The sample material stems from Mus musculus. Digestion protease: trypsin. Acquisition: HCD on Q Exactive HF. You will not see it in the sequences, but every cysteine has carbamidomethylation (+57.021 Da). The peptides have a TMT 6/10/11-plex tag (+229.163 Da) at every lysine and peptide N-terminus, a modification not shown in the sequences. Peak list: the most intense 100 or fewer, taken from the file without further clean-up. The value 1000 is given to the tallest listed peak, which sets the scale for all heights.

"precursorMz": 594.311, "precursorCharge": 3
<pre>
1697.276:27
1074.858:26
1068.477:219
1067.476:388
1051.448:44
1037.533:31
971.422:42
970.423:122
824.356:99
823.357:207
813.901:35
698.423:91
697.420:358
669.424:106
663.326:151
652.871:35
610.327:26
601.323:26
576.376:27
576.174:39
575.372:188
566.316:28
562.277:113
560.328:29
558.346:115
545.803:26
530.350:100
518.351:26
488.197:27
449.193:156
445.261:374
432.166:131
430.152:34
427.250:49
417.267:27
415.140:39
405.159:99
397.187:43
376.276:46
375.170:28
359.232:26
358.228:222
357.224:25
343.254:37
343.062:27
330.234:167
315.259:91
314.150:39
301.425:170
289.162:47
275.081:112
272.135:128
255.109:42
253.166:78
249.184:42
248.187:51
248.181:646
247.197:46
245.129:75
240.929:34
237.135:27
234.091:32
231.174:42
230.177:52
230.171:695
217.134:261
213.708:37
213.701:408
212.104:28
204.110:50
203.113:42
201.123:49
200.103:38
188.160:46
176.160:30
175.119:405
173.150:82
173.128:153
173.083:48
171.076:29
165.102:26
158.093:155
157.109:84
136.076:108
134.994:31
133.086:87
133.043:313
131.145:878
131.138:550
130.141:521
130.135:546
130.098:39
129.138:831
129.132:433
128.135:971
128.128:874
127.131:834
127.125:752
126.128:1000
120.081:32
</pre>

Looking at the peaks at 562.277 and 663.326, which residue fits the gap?
Peak-to-peak difference 101.049; matches threonine (T), residue mass 101.048.

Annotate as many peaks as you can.
ion	m/z
immonium F	120.081
tag reporter	126.128
tag reporter	127.125
tag reporter	127.131
tag reporter	128.128
tag reporter	128.135
tag reporter	129.132
tag reporter	129.138
tag reporter	130.135
tag reporter	130.141
tag reporter	131.138
tag reporter	131.145
immonium C(cam)	133.043
y_1-H2O+	157.109
y_1-NH3+	158.093
y_1+	175.119
cleaved tag	230.171
cleaved tag M+1	231.174
y_2-NH3+	272.135
y_2+	289.162
a_1+	330.234
int(SLR)	357.224
b_1+	358.228
b_1+ M+1	359.232
int(CTI)	375.170
int(PFC)	405.159
a_2+	417.267
b_2-H2O+	427.250
y_3-NH3+	432.166
b_2+	445.261
y_3+	449.193
a_3+	530.350
b_3+	558.346
y_4+	562.277
b_8-H2O++	601.323
b_8++	610.327
y_5+	663.326
b_4-NH3+	697.420
b_4-NH3+ M+1	698.423
y_6+	823.357
y_6+ M+1	824.356
y_7+	970.423
y_7+ M+1	971.422
y_8+	1067.476
y_8+ M+1	1068.477

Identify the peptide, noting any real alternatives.
QSLRPFCTICNR [firm, 99%]

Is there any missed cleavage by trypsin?
No missed sites.

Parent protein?
CDKN1A interacting zinc finger protein 1 (Ciz1, Q8VEH2), residues 625 to 636.

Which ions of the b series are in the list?
b1, b2, b3 and b8.